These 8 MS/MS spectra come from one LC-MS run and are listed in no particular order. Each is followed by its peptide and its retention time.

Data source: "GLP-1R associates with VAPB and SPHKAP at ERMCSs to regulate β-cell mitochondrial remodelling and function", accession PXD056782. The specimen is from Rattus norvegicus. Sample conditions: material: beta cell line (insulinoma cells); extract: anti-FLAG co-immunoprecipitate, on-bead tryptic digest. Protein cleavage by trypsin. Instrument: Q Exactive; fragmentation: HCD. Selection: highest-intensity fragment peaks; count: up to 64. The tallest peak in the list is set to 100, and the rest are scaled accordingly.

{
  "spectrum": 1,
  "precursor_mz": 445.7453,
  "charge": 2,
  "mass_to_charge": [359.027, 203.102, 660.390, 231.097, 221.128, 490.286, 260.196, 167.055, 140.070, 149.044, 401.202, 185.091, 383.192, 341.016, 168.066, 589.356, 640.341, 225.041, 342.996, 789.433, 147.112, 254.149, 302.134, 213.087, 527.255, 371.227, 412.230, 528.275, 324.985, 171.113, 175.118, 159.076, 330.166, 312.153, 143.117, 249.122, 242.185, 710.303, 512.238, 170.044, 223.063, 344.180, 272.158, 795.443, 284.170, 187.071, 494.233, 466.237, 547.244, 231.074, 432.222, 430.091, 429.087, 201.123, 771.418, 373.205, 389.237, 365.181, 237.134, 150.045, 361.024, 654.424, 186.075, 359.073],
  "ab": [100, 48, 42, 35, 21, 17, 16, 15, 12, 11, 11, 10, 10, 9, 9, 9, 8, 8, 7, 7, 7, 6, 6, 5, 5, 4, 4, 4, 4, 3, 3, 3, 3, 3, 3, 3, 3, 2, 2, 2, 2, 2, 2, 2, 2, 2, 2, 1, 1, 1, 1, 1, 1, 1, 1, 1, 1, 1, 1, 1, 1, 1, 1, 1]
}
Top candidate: TEAVTEIK
Assignment confidence: very high, 99%
Other candidates: -
Peak assignments:
y1	147.112
y2	260.196
y3	389.237
y4	490.286
y5	589.356
y6	660.390
y7	789.433
b2	231.097
b3	302.134
b4	401.202
y2-H2O	242.185
y3-H2O	371.227
y4-NH3 2+	237.134
y7-H2O	771.418
b2-H2O	213.087
b4-H2O	383.192
a2	203.102
a4	373.205
int. AV-CO	143.117
int. AV	171.113
int. VT	201.123
int. AVT-H2O	254.149
int. AVT	272.158
int. VTE-H2O	312.153
int. VTE	330.166
int. TEI	344.180
Retention time: 43.2 min

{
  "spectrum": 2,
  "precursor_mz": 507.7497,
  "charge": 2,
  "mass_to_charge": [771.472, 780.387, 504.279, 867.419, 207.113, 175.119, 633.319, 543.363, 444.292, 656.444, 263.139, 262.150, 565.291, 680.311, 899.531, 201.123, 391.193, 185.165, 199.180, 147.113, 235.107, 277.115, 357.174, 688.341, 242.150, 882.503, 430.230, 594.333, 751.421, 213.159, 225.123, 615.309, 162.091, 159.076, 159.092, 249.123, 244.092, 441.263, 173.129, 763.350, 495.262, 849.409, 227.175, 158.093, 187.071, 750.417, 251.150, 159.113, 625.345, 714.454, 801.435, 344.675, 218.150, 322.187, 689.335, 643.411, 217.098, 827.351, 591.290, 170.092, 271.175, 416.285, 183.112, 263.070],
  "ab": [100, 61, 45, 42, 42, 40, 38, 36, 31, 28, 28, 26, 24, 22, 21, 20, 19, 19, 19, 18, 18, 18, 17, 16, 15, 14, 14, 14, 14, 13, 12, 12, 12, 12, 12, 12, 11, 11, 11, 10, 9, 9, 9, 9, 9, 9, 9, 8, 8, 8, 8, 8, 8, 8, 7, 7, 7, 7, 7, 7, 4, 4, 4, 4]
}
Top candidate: FSFEIESR
Assignment confidence: very high, 99%
Other candidates: -
Peak assignments:
y1	175.119
y2	262.150
y3	391.193
y4	504.279
y5	633.319
y6	780.387
y7	867.419
b2	235.107
y1-NH3	158.093
y5-H2O	615.309
y7-H2O	849.409
b2-H2O	217.098
a2	207.113
Retention time: 75.7 min

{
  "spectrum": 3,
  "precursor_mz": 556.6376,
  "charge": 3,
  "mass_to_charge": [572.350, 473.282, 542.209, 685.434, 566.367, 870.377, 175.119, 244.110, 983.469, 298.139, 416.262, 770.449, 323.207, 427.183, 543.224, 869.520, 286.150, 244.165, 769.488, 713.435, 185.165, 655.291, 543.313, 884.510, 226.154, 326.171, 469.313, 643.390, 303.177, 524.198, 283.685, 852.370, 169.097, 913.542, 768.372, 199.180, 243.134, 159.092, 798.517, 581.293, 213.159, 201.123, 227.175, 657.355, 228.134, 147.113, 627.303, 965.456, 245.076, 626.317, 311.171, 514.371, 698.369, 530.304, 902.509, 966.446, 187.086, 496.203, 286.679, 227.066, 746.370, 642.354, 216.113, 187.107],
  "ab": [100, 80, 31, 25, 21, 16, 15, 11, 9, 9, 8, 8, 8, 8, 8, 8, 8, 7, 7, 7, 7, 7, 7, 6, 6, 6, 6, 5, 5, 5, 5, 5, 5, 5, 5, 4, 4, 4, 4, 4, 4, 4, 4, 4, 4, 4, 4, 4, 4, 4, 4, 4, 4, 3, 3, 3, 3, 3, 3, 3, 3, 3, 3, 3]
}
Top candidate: LSQPAEEDLIVGLQR
Assignment confidence: very high, 99%
Other candidates: -
Peak assignments:
y1	175.119
y2	303.177
y3	416.262
y4	473.282
y5	572.350
y5 2+	286.679
y6	685.434
y7	798.517
y8	913.542
b2	201.123
b6	626.317
b8	870.377
b9	983.469
y2-NH3	286.150
b3-H2O	311.171
b8-H2O	852.370
b9-H2O	965.456
b9-NH3	966.446
int. PA	169.097
int. IV-CO	185.165
int. LI-CO	199.180
int. IV	213.159
int. ED-H2O	227.066
int. LI	227.175
int. ED	245.076
int. PAE	298.139
int. PAEE	427.183
int. PAEED	542.209
int. PAEEDL	655.291
Retention time: 84.3 min

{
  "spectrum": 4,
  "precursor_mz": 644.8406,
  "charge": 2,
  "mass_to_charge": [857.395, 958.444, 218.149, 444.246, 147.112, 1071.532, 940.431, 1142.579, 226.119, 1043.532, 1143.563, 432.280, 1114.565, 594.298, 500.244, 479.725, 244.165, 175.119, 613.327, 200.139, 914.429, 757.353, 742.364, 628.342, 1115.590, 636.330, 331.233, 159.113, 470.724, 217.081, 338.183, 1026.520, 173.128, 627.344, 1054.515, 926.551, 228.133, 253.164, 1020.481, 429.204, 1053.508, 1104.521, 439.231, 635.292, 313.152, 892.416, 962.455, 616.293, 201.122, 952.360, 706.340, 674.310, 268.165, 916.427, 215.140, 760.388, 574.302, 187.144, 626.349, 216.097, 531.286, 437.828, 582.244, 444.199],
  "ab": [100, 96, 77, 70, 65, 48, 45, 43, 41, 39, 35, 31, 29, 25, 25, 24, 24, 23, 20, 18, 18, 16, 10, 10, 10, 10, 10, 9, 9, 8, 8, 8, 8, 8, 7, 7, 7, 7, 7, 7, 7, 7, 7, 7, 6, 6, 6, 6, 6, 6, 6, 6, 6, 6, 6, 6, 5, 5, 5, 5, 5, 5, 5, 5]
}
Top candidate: IRDDLEDTLAK
Assignment confidence: very high, 99%
Other candidates: -
Peak assignments:
y1	147.112
y2	218.149
y3	331.233
y4	432.280
b4	500.244
b5	613.327
b6	742.364
b7	857.395
b7 2+	429.204
b8	958.444
b8 2+	479.725
b9	1071.532
y2-H2O	200.139
y2-NH3	201.122
b2-NH3	253.164
b8-H2O	940.431
b8-H2O 2+	470.724
b9-H2O	1053.508
a9	1043.532
prec-NH3 2+	636.330
int. TL-CO	187.144
int. TL	215.140
int. DT	217.081
b9-H2O iso1	1054.515
Retention time: 55.8 min

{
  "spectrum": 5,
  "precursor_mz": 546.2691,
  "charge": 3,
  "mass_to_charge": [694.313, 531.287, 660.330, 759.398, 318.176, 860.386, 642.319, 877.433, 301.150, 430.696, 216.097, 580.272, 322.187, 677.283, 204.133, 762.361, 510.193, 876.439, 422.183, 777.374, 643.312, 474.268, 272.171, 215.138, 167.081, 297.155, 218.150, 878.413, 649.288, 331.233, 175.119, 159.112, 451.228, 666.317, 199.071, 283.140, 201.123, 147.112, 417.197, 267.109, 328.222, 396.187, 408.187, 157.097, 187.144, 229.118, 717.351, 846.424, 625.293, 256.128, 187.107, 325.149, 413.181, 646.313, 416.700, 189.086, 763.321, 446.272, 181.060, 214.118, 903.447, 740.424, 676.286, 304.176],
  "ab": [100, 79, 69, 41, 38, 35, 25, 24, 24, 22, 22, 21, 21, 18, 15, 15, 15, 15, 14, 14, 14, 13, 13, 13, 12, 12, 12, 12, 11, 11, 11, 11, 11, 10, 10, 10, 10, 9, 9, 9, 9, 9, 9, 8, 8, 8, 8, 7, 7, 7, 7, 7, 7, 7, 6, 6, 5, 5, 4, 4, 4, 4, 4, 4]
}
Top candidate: AIHEENPSVEGGVNGK
Assignment confidence: very high, 99%
Other candidates: -
Peak assignments:
y1	147.112
y2	204.133
y3	318.176
y5	474.268
y6	531.287
y7	660.330
y8	759.398
y9	846.424
b3	322.187
b4	451.228
b5	580.272
b6	694.313
b7 2+	396.187
y2-NH3	187.107
y3-NH3	301.150
y7-H2O	642.319
b3-H2O	304.176
b6-NH3	677.283
b8-H2O	860.386
b8-H2O 2+	430.696
a6	666.317
int. GV	157.097
int. VE-CO	201.123
int. VN	214.118
int. VE	229.118
int. HE	267.109
int. HEEN	510.193
Retention time: 40.6 min

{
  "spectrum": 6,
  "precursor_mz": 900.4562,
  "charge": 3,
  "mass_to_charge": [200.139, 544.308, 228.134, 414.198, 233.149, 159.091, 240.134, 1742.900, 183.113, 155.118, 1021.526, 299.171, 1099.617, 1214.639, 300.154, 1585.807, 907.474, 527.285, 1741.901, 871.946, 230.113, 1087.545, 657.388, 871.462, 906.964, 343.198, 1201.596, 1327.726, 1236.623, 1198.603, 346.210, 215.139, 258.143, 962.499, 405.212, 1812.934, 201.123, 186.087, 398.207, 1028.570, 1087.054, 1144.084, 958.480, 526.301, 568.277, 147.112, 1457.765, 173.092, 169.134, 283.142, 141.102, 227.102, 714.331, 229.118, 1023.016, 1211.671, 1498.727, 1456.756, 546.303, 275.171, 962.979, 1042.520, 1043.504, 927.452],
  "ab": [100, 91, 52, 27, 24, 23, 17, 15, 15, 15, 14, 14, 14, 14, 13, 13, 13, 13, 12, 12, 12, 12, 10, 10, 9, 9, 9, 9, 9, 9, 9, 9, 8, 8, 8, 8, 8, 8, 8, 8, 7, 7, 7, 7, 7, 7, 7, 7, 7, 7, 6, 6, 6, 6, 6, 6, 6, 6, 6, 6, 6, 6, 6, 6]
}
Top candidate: NIADLMTQAGVEELDAENKIPTAQK
Assignment confidence: very high, 99%
Other candidates: -
Peak assignments:
y1	147.112
y2	275.171
y3	346.210
y5	544.308
y6	657.388
y9	1028.570
y10	1099.617
y11	1214.639
y12	1327.726
y13	1456.756
y14	1585.807
y16	1741.901
y16 2+	871.462
y17	1812.934
y17 2+	906.964
y19 2+	1021.526
y20 2+	1087.054
y23 2+	1236.623
b2	228.134
b3	299.171
b4	414.198
b5	527.285
b9	958.480
y2-NH3	258.143
y5-H2O	526.301
y18-NH3 2+	962.499
a2	200.139
int. TA	173.092
int. DL-CO	201.123
int. DL	229.118
int. TQ	230.113
int. IAD	300.154
y13 iso1	1457.765
y16 iso1	1742.900
Retention time: 93.6 min

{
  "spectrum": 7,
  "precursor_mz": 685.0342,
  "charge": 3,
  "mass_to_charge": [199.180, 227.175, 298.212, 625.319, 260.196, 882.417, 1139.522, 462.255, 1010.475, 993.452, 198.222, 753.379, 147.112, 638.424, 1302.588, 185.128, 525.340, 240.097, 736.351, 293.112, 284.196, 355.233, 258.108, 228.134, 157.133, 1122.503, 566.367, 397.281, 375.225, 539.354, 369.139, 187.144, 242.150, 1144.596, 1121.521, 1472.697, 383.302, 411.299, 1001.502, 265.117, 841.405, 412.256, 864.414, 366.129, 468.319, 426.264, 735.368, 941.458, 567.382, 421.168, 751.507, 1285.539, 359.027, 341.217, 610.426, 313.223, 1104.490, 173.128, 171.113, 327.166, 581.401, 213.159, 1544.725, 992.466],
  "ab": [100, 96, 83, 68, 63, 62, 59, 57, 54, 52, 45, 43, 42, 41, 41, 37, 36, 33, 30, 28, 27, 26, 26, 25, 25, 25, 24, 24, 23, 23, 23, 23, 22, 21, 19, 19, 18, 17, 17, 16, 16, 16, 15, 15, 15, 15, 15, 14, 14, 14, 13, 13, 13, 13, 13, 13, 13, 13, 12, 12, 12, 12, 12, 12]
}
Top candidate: LLAIVAGLYEQEQYSDLK
Assignment confidence: very high, 99%
Other candidates: -
Peak assignments:
y1	147.112
y2	260.196
y3	375.225
y4	462.255
y5	625.319
y6	753.379
y7	882.417
y8	1010.475
y9	1139.522
y10	1302.588
y12	1472.697
b2	227.175
b3	298.212
b4	411.299
b6	581.401
b7	638.424
b8	751.507
y6-H2O	735.368
y6-NH3	736.351
y7-H2O	864.414
y8-H2O	992.466
y8-NH3	993.452
y9-H2O	1121.521
y9-NH3	1122.503
a2	199.180
a4	383.302
a7	610.426
int. LA-CO	157.133
int. VA	171.113
int. LA	185.128
int. IV	213.159
int. VAG	228.134
int. EQ-H2O	240.097
int. AGL	242.150
int. EQ	258.108
int. YE-CO	265.117
int. AIV	284.196
int. YE	293.112
int. IVAG	341.217
int. AIVA	355.233
int. YSD	366.129
int. LAIV	397.281
int. YEQ	421.168
Retention time: 98.5 min

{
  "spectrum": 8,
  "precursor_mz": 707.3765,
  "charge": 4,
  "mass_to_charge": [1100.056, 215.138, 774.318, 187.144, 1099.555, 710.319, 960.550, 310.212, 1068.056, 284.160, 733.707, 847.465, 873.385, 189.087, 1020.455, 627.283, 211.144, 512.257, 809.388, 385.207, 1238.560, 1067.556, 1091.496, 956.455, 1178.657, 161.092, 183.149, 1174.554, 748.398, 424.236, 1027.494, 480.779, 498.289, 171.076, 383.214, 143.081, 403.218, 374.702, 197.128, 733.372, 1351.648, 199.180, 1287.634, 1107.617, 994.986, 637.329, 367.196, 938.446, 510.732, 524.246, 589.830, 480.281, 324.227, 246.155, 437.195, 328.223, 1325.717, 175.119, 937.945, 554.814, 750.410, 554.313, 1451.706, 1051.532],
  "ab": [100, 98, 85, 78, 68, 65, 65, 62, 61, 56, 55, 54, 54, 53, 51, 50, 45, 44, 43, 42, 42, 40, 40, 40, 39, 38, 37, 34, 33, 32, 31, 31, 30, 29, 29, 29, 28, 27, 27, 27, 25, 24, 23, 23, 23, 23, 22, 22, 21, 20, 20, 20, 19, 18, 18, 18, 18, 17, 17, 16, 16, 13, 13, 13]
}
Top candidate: STLTLIPLLGTHEVIFAFVM[Oxidation]DEHAR
Assignment confidence: very high, 99%
Other candidates: -
Peak assignments:
y1	175.119
y2	246.155
y3	383.214
y4	512.257
y5	627.283
y6	774.318
y7	873.385
y7 2+	437.195
y8	1020.455
y8 2+	510.732
y9	1091.496
y10	1238.560
y11	1351.648
y16 2+	937.945
y19 2+	1099.555
y19 3+	733.372
b2	189.087
b4	403.218
y6-CH4SO	710.319
y7-CH4SO	809.388
y8-CH4SO	956.455
y9-CH4SO	1027.494
y10-CH4SO	1174.554
y19-CH4SO 2+	1067.556
b2-H2O	171.076
b3-H2O	284.160
b4-H2O	385.207
b5-H2O	498.289
a2	161.092
int. LTL-H2O	310.212
int. LIP	324.227
int. LTL	328.223
y19 3+ iso1	733.707
y16 2+ iso1	938.446
y19-CH4SO 2+ iso1	1068.056
y19 2+ iso1	1100.056
Retention time: 101.4 min